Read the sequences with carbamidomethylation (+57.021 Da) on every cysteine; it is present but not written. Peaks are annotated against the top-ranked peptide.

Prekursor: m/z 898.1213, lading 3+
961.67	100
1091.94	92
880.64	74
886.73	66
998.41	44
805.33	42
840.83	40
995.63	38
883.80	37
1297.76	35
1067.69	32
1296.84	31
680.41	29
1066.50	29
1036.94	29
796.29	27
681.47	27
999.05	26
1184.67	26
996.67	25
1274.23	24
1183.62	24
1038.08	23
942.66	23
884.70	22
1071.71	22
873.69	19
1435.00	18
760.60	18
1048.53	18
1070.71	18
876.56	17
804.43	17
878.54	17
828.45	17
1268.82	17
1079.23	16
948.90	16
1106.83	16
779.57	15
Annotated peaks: no assignments
First choice: unknown
Precursor neutral mass: 2691.342 Da

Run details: Species sampled: Bacillus subtilis subsp. subtilis str. 168. Conditions of this sample: strain: 168 trp+; material: cells; extract: Lys-C digest; method: LTQ Orbitrap Elite, CID. These are CID spectra. Expect fragment mass errors of up to 0.5 m/z.